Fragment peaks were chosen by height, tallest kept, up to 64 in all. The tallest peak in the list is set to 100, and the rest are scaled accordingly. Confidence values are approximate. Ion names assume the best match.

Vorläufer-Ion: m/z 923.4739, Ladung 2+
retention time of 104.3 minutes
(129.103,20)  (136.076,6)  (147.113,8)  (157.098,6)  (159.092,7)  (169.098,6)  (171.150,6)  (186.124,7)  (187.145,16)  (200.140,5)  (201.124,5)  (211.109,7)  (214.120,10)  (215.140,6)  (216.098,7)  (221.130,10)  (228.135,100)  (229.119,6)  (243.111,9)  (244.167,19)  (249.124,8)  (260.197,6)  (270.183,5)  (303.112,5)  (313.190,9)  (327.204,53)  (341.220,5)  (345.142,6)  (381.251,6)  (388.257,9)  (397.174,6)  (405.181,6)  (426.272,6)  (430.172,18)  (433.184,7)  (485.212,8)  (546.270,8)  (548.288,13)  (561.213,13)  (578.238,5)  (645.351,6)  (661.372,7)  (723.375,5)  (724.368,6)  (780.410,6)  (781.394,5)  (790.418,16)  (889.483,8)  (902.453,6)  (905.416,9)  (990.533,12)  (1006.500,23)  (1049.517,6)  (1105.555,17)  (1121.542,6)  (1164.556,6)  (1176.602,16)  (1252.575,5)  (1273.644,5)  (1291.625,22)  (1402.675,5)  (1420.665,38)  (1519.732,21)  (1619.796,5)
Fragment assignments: 147.113 y1 | 260.197 y2 | 388.257 y4 | 548.288 y5 | 661.372 y6 | 790.418 y7 | 889.483 y8 | 990.533 y9 | 1105.555 y10 | 1176.602 y11 | 1291.625 y12 | 1420.665 y13 | 1519.732 y14 | 228.135 b2 | 327.204 b3 | 426.272 b4 | 129.103 y1-H2O | 211.109 b2-NH3 | 723.375 b7-H2O | 200.140 a2 | 186.124 internal-NV-CO | 201.124 internal-TV | 214.120 internal-NV | 229.119 internal-VE | 313.190 internal-NVV
Sequence: INVVEDADTVELC[+57.0215]GALK
How sure: 0.99
Next best: none
Monoisotopic mass: 1844.9190 Da
Error: +7.7 ppm
Intensity explained: 58%
Bonds covered: 14 of 16
Taxon: Nematostella vectensis
Stretches of unproven order: I1-N2, G14-A15

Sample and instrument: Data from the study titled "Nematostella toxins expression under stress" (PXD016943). Source organism: Nematostella vectensis. The digestion used trypsin. Which instrument and fragmentation? Q Exactive and HCD.